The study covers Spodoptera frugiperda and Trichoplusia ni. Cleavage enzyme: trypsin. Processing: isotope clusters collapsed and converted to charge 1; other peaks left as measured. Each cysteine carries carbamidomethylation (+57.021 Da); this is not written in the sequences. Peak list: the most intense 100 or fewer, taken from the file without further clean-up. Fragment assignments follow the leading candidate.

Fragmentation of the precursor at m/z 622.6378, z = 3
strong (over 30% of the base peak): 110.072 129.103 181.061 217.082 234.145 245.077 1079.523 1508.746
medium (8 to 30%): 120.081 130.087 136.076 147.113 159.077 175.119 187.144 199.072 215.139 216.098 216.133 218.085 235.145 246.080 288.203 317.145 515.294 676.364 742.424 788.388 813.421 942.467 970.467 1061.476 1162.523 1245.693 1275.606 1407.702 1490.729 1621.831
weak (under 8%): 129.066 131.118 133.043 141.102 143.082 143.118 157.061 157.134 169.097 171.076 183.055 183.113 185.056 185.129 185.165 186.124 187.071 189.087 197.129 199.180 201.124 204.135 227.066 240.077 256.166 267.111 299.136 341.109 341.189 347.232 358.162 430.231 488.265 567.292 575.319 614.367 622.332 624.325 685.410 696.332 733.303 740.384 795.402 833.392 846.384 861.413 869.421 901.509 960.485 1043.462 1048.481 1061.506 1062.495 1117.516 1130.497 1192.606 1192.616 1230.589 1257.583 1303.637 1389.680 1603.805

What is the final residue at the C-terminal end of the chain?
Lysine (K).

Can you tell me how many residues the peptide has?
It contains 16 residues.

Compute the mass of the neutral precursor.
Computed: 1864.892 Da. Method: (m/z − 1.00728) × 3.

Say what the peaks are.
immonium H (110.072) | y1-H2O (129.103) | y1-NH3 (130.087) | y1 (147.113) | int(TS-H2O) (171.076) | int(IS-H2O) (183.113) | int(IT-CO) (187.144) | int(TS) (189.087) | int(IT-H2O) (197.129) | int(IS) (201.124) | int(IT) (215.139) | int(SQ) (216.098) | y2-H2O (216.133) | a2 (217.082) | a2 isotope (218.085) | b2-H2O (227.066) | y2 (234.145) | b2 (245.077) | b2 isotope (246.080) | int(HE) (267.111) | int(TSQ-H2O) (299.136) | int(TSQ) (317.145) | y3 (347.232) | b3 (358.162) | int(ITSQ) (430.231) | y5 (575.319) | y6 (676.364) | y7 (813.421) | y8 (942.467) | y9-H2O (1061.506) | y9-NH3 (1062.495) | y9 (1079.523) | y10 (1192.606) | y11-NH3 (1303.637) | y12-H2O (1389.680) | y12 (1407.702) | y13-H2O (1490.729) | y13 (1508.746) | y14 (1621.831)

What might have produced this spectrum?
DEITSQIHEHTNNISK
Posterior probability: 99%